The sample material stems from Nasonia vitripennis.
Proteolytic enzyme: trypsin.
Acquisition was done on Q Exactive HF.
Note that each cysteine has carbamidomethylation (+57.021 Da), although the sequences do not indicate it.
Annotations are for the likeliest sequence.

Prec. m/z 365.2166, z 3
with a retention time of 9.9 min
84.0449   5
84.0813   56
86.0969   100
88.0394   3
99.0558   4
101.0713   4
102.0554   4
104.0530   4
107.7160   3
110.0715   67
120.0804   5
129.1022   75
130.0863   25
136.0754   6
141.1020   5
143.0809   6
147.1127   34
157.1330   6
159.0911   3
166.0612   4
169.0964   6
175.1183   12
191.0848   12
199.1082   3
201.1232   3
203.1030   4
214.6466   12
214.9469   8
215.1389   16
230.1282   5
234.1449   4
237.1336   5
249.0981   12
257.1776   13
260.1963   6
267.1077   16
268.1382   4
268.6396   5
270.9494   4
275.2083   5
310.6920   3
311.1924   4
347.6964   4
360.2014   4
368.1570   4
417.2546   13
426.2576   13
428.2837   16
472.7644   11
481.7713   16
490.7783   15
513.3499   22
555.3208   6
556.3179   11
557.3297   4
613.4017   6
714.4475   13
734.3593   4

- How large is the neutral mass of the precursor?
  Multiplying (m/z − 1.00728) by 3 gives a neutral mass of 1092.628 Da.

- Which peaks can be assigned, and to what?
  147.11 → y1
260.20 → y2
428.28 → y4
214.65 → y4++
613.40 → y6
714.45 → y7
426.26 → y8++
490.78 → y9++
129.10 → y1-H2O
130.09 → y1-NH3
417.25 → y8-H2O++
481.77 → y9-H2O++
215.14 → a2
141.10 → internal PA-CO
169.10 → internal PA
249.10 → internal EH-H2O
267.11 → internal EH
368.16 → internal EHT
84.04 → imm. E-H2O
84.08 → imm. K-NH3
86.10 → imm. L/I
102.06 → imm. E
110.07 → imm. H

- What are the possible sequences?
  IEHTGKPALK (0.99)

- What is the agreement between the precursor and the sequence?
  Error in ppm: -1.1 (calculated m/z 365.2170).

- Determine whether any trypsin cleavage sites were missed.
  There are none.